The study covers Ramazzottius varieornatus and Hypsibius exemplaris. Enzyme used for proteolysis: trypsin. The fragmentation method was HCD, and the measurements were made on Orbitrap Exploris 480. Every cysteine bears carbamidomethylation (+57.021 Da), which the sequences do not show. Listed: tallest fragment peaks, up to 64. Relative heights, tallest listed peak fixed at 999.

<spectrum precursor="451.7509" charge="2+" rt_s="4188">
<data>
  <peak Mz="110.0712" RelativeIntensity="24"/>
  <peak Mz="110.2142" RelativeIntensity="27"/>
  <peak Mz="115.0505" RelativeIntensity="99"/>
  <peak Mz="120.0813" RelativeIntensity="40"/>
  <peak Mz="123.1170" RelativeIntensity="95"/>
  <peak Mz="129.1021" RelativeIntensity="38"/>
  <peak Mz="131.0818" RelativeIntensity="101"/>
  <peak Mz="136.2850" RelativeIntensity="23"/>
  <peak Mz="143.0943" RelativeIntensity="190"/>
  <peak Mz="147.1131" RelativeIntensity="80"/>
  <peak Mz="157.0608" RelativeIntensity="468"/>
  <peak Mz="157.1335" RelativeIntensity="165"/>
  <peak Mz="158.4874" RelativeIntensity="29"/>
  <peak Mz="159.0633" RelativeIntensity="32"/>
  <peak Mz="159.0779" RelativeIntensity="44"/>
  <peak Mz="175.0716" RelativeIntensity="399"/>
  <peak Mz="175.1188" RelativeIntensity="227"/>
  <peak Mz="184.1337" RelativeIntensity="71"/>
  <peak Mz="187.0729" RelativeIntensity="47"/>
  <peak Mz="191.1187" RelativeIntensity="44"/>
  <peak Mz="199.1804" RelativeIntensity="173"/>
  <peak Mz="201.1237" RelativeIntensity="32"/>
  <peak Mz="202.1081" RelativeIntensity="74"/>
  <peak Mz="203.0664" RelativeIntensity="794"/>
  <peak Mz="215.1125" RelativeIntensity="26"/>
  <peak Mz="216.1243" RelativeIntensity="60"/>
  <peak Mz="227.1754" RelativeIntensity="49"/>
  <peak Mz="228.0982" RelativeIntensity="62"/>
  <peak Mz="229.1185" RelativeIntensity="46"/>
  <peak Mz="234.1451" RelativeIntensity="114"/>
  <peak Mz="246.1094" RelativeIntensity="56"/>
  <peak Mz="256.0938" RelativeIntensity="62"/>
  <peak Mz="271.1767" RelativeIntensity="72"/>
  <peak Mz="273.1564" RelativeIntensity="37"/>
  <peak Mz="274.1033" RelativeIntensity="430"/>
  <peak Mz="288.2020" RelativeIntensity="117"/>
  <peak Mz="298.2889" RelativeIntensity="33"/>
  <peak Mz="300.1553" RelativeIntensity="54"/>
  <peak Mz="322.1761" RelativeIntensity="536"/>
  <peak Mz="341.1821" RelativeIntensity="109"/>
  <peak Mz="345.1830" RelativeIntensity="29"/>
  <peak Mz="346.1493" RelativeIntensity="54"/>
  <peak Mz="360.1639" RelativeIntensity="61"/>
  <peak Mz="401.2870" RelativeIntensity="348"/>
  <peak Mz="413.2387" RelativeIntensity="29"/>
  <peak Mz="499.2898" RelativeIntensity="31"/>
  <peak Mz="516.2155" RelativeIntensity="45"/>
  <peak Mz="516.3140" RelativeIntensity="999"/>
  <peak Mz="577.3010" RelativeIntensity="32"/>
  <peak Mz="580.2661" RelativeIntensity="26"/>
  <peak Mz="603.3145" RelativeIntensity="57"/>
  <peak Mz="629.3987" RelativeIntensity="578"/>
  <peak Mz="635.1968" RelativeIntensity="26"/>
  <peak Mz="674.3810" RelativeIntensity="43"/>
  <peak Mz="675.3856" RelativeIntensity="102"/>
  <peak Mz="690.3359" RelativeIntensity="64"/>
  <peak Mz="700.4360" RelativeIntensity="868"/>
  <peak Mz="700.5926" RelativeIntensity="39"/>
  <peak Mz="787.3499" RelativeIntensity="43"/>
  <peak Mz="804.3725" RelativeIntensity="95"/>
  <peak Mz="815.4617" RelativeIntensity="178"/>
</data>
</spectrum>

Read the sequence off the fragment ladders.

Precursor at m/z 451.7509 and 2+, hence neutral mass 901.487 Da.

The y ladder begins at 19.018 (water plus a proton) and is read from the C-terminus:
y1 175.1188: +156.1010 = R
y2 288.2020: +113.0832 = L/I
y3 401.2870: +113.0850 = L/I
y4 516.3140: +115.0270 = D
y5 629.3987: +113.0847 = L/I
y6 700.4360: +71.0373 = A
y7 815.4617: +115.0257 = D
Delta mass, final y ion to intact peptide (MH+): 87.03 = S

Reading the b ions from the N-terminus, with a proton (1.007) as the start:
b2 203.0664: +202.0591 = maybe A + M, or D + S; order not shown
b3 274.1033: +71.0369 = A

Calculated mass 901.487 Da; matched peptide SDALDIIR. These steps cannot tell L from I.

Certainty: very high, 99%
Assignments:
mz,ion
159.0779,int(DA-CO)
175.0716,a2
175.1188,y1
187.0729,int(DA)
199.1804,int(II-CO)
201.1237,int(LD-CO)
203.0664,b2
227.1754,int(II)
229.1185,int(LD)
246.1094,a3
256.0938,b3-H2O
271.1767,y2-NH3
274.1033,b3
288.2020,y2
300.1553,int(DAL)
401.2870,y3
413.2387,int(ALDI)
499.2898,y4-NH3
516.3140,y4
629.3987,y5
700.4360,y6
815.4617,y7